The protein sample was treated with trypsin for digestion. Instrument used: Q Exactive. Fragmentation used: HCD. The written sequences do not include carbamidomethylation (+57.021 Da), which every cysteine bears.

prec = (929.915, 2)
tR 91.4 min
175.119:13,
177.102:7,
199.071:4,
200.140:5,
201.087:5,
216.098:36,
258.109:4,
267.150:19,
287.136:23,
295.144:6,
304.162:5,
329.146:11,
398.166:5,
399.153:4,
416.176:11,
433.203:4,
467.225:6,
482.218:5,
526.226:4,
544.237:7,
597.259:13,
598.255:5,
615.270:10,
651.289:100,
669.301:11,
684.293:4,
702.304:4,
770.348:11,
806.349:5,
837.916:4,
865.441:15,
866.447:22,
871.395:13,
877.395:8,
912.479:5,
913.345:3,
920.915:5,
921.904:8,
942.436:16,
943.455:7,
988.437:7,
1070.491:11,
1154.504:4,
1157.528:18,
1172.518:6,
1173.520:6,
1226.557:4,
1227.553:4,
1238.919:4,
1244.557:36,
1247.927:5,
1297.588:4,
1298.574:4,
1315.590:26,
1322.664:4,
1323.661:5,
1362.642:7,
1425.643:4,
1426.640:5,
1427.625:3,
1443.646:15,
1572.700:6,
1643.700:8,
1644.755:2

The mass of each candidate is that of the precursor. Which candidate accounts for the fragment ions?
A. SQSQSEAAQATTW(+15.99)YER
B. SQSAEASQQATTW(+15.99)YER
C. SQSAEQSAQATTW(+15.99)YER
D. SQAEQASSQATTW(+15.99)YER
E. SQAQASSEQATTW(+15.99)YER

Pick D, SQAEQASSQATTW(+15.99)YER.

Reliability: good
Ions assigned: 175.12 = y1; 304.16 = y2; 467.23 = y3; 669.30 = y4; 770.35 = y5; 871.40 = y6; 942.44 = y7; 1070.49 = y8; 1157.53 = y9; 1244.56 = y10; 1315.59 = y11; 1443.65 = y12; 1572.70 = y13; 216.10 = b2; 287.14 = b3; 416.18 = b4; 544.24 = b5; 615.27 = b6; 702.30 = b7; 988.44 = b10; 651.29 = y4-H2O; 1226.56 = y10-H2O; 1297.59 = y11-H2O; 1298.57 = y11-NH3; 1425.64 = y12-H2O; 1426.64 = y12-NH3; 877.40 = y15-H2O++; 199.07 = b2-NH3; 398.17 = b4-H2O; 399.15 = b4-NH3; 526.23 = b5-H2O; 597.26 = b6-H2O; 598.26 = b6-NH3; 684.29 = b7-H2O; 1172.52 = b12-H2O; 920.92 = p-H2O++; 201.09 = int AE; 258.11 = int EQ; 329.15 = int QAE; 1173.52 = b12-H2O iso1; 1227.55 = y10-H2O iso1